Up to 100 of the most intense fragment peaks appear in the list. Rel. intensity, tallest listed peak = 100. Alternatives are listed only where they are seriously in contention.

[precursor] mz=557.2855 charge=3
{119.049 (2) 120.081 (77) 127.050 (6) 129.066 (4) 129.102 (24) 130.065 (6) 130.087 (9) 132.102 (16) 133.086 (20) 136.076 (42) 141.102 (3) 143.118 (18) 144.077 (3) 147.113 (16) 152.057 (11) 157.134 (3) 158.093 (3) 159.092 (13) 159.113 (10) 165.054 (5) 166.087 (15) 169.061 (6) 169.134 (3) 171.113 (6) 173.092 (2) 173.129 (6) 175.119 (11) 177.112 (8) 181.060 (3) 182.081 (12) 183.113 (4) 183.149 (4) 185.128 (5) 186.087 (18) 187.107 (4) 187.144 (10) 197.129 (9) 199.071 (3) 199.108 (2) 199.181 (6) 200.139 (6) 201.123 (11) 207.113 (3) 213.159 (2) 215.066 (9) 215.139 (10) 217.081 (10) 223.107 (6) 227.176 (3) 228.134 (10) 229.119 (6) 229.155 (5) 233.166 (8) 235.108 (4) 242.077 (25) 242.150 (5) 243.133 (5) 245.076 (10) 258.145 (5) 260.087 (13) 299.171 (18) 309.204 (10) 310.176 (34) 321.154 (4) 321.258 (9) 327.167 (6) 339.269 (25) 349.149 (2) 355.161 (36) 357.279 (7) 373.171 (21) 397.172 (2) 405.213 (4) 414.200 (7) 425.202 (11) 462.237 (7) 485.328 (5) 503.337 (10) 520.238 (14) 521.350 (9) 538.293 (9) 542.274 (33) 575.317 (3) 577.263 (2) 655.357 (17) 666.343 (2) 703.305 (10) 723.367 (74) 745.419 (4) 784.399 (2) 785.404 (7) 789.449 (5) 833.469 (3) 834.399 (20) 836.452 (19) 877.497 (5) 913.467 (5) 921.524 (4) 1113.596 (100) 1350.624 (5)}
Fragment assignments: 147.113 y1, 310.176 y2, 425.202 y3, 666.343 y5, 723.367 y6, 836.452 y7, 260.087 b2, 373.171 b3, 520.238 b4, 834.399 b7, 129.102 y1-H2O, 130.087 y1-NH3, 242.077 b2-H2O, 355.161 b3-H2O, 703.305 b6-H2O, 299.171 internal-IGQ, 349.149 internal-FSN, 414.200 internal-GQLD, 462.237 internal-IFSN, 120.081 F immonium, 136.076 Y immonium
Hits:
1. (+57.02)-DSIFSNLIGQLDYK 70%
2. other 30%
Observed mass: 1668.835 Da

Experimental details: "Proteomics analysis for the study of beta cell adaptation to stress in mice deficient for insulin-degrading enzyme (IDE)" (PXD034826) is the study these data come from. Organism: Mus musculus. Sample details: strain: NOD; material: pancreatic islets. Enzymatic digestion was performed using trypsin. Which instrument? timsTOF. Note that fragments of known charge are reported as if singly charged.